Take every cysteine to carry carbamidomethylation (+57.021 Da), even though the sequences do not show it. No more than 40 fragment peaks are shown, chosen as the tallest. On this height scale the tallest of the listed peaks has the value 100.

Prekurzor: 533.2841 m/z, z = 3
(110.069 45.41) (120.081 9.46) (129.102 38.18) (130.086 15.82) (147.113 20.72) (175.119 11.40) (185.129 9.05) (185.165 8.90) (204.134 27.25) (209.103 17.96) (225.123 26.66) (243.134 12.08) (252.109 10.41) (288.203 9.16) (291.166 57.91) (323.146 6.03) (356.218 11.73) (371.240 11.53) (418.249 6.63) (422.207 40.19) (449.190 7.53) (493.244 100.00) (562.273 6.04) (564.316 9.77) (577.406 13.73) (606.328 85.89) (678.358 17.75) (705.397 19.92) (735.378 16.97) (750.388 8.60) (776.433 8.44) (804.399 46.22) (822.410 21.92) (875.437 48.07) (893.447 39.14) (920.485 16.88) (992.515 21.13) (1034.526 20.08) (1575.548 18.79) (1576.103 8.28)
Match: (+42.01)-SILAHNGSAVIAMSGK, probability 99%
Formula: C68H116N20O22S
Mass error: +0.7 ppm
Intensity explained: 87%
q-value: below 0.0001
From protein: Proteasome subunit beta (G4LUJ6)
Position in protein: 2-17
Organism: Schistosoma mansoni
Observed mass: 1596.830 Da
Order taken from the database: S1-I2, A4-H5
Labelled peaks: y1 = 147.113 | y2 = 204.134 | y3 = 291.166 | y4 = 422.207 | y5 = 493.244 | y6 = 606.328 | y7 = 705.397 | y8 = 776.433 | y10 = 920.485 | y11 = 1034.526 | b2 = 243.134 | b3 = 356.218 | b5 = 564.316 | b6 = 678.358 | b7 = 735.378 | b8 = 822.410 | b9 = 893.447 | b10 = 992.515 | y1-H2O = 129.102 | y1-NH3 = 130.086 | b2-H2O = 225.123 | b8-H2O = 804.399 | b9-H2O = 875.437 | internal LA = 185.129 | internal AH = 209.103 | internal HN = 252.109 | internal AHN = 323.146 | immonium H = 110.069

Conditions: Material from Schistosoma mansoni was analysed. The study maps the proteins of the esophagus and gut of adult Schistosoma mansoni to find vaccine candidates targeted by protective immunity. Dissected esophageal fragments and male heads were compared by shotgun proteomics with the posterior third of the male body, used as a reference proteome for relative quantification. The sample: material: esophageal fragment; time: adult, 45 days after mouse infection. The protease used was trypsin.